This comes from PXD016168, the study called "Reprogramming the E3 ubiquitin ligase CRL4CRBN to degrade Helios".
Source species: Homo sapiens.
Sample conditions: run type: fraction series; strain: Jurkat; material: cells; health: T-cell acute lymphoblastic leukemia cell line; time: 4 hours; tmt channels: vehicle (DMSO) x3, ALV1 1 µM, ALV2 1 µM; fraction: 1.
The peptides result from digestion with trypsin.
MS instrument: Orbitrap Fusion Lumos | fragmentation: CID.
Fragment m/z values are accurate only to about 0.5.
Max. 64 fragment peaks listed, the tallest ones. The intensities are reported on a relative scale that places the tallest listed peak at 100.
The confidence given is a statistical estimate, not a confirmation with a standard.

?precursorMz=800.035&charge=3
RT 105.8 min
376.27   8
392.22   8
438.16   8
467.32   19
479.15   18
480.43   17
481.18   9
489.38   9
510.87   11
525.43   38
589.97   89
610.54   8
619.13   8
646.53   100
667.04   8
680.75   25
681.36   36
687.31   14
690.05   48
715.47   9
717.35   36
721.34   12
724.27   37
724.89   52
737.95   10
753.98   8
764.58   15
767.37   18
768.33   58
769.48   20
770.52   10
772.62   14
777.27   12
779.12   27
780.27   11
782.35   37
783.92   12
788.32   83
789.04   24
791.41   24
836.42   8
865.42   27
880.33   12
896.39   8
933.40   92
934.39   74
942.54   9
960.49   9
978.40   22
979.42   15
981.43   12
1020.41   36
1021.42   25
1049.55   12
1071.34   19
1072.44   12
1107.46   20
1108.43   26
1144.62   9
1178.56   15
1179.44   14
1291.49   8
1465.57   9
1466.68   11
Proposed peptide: [TMT6plex]-LC[Carbamidomethyl]EC[Carbamidomethyl]SVAELSSPDLESGC[Carbamidomethyl]R
Conf.: high, 99%
Bond coverage: 11 of 18; From protein: Integrin beta-7 (ITGB7, P26010); Organism: Homo sapiens; Neutral mass: 2397.083 Da; Residues whose order the peaks leave open: L1-V6, G17-R19
What each peak is: b9^2 646.53; y8 933.40; b8^2 589.97; b10^2 690.05; b7^2 525.43; b11-H2O^2 724.27; b12^2 782.35; y9 1020.41; y9+i 1021.42; b6 978.40; y10 1107.46; y8^2 467.32; y4 479.15; b6+i 979.42; b8 1178.56; b8+i 1179.44; b7 1049.55; y6 721.34; y9^2 510.87; b15^2 or b6-H2O 960.49; b11 1465.57; b9 1291.49; y3 392.22; b14^2 896.39; y7 836.42; y11^2 610.54